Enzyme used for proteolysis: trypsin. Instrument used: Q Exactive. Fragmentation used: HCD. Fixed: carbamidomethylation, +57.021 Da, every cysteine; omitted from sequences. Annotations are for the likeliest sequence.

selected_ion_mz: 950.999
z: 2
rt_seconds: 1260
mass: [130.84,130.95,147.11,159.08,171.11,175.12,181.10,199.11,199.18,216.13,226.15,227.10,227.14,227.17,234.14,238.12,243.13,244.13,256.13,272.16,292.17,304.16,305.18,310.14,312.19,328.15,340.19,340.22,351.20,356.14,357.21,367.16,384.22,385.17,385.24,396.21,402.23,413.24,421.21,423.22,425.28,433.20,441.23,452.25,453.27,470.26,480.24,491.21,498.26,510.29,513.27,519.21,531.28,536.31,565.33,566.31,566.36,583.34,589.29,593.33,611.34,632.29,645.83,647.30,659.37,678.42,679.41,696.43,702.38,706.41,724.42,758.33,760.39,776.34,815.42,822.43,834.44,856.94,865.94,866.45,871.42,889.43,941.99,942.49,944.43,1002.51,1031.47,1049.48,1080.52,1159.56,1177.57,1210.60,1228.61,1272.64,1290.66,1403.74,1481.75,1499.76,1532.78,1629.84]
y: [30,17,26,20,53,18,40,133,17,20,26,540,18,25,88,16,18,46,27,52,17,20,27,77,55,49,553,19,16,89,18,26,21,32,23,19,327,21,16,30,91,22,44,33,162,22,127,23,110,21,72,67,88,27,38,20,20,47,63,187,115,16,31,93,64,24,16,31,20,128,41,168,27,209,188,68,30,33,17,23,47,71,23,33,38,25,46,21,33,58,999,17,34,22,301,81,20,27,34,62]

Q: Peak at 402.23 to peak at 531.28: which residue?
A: The difference is 129.05, which corresponds to glutamate (E), residue mass 129.04.

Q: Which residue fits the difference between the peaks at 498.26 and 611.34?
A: Observed 113.08, residue mass 113.08, matched to leucine or isoleucine (L/I).

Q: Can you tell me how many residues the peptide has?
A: 17 amino acid residues.

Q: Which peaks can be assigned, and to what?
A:
147.11: y1
159.08: internal GT
171.11: b2
181.10: internal TP-H2O
199.11: internal TP
199.18: internal IL-CO
216.13: y2-H2O
227.10: internal PE
227.17: internal IL
234.14: y2
238.12: internal GTP-H2O
243.13: internal EI
256.13: internal GTP
272.16: b3
292.17: internal YK
305.18: y3
310.14: internal TPE-H2O
328.15: internal TPE
340.19: internal PEI
351.20: b4-H2O
356.14: internal PEE
384.22: y4-H2O
385.17: internal GTPE
402.23: y4
421.21: internal EYK
441.23: internal TPEI
453.27: internal PEIL
470.26: a5
480.24: b5-H2O
498.26: b5
513.27: y5-H2O
519.21: internal PEEY
531.28: y5
583.34: a6
589.29: y10++
593.33: b6-H2O
611.34: b6
645.83: y11++
647.30: internal PEEYK
659.37: y6
696.43: a7
702.38: y12++
706.41: b7-H2O
724.42: b7
776.34: internal PEEYKE
815.42: y14++
822.43: y7
856.94: y15-H2O++
865.94: y15++
866.45: y15++ 13C
941.99: prec-H2O++
942.49: prec-H2O++ 13C
1080.52: y9
1159.56: y10-H2O
1177.57: y10
1272.64: y11-H2O
1290.66: y11
1403.74: y12
1481.75: b13-H2O
1499.76: b13
1532.78: y13
1629.84: y14

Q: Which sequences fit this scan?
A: LGTPEILPEEYKEPASK (very strong)

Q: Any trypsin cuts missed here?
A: It contains 1, located after K12.

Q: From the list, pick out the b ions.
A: b2, b3, b5, b6, b7 and b13.

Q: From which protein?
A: L-asparaginase, thermolabile (COPRO5265_0593, B5Y852, Coprothermobacter proteolyticus), residues 212 to 228.

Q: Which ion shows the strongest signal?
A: At m/z 1177.57: y10, corresponding to the last 10 residues (PEEYKEPASK), charge 1+.